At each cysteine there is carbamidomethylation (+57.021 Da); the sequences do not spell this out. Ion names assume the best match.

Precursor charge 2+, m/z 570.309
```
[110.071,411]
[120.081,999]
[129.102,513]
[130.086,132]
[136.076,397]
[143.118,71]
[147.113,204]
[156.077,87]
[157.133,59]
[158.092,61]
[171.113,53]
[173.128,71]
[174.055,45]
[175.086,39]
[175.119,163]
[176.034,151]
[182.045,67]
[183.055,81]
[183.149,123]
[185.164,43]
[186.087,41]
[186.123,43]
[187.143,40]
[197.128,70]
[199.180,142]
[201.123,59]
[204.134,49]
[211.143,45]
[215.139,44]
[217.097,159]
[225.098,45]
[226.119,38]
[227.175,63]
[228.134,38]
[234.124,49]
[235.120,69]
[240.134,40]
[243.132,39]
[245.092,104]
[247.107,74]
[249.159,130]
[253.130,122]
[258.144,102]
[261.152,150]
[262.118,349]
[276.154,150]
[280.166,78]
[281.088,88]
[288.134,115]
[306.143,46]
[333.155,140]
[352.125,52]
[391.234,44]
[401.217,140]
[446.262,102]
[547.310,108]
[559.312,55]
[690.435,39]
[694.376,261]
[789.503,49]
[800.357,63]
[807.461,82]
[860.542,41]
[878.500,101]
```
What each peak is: 120.08 imm F | 129.10 y1-H2O | 262.12 b2 | 694.38 y6 | 147.11 y1 | 276.15 y2 | 333.16 b3 | 130.09 y1-NH3 | 288.13 internal FTG-H2O | 547.31 y5 | 245.09 b2-NH3 | 258.14 y2-H2O | 446.26 y4 | 878.50 y8 | 807.46 y7 | 234.12 a2 | 306.14 internal FTG
Possible sequences:
  FNAIFTGLEK	0.99
Mods: none
Formula: C54H82N12O15
Intensity explained: 47%
Cleavages seen: 7 of 9
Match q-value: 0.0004
Peptide ends: one end was not made by the enzyme
Order not fixed by the main ion series: F1-N2, G7-L8

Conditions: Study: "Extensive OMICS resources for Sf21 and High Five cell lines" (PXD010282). Species listed for the study: Spodoptera frugiperda and Trichoplusia ni. Sample conditions: strain: Sf21; material: cells; extract: tryptic peptides, high pH reversed-phase prefractionated; method: MaxQuant Andromeda peak list, HCD FTMS. enzyme=trypsin. Fragments with a clear isotope pattern were recalculated as singly charged ions.